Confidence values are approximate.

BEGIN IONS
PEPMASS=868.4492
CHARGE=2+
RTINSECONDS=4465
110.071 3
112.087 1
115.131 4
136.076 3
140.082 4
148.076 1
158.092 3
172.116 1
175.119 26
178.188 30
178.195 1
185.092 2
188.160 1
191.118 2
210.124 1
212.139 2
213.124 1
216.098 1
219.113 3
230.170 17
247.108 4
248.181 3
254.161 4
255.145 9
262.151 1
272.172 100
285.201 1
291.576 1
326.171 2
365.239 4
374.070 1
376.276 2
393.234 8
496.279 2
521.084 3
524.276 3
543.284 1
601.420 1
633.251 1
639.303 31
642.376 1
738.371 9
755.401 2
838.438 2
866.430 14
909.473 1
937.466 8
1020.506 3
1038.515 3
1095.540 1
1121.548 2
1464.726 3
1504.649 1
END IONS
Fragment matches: imm R-NH3 = 112.087, imm Y = 136.076, y1-NH3+ = 158.092, y1+ = 175.119, whole tag = 230.170, y2-H2O+ = 254.161, y2-NH3+ = 255.145, y2+ = 272.172, internal PLD = 326.171, a1+ = 365.239, b1+ = 393.234, a2+ = 496.279, b2+ = 524.276, b3+ = 639.303, b4+ = 738.371, a5+ = 838.438, b5+ = 866.430, a6+ = 909.473, b6+ = 937.466, b7-H2O+ = 1020.506, b7+ = 1038.515, b8-H2O+ = 1121.548, b11+ = 1464.726
Top candidate: (tmt)-YMDVQATTPLDPR 99%
Modified residues: a TMT 6/10/11-plex tag on the N-terminus; Share of listed intensity explained: 75%; From protein: Cysteine desulfurase (NFS1, Q9Y697); Species: Homo sapiens; Measured neutral mass: 1734.884 Da; Peptide ends: one end was not made by the enzyme; Stretches of unproven order: T8-D11

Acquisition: Material from Homo sapiens was analysed. Peptides were produced with trypsin as the protease. Tandem mass spectra were obtained on Q Exactive by means of HCD fragmentation.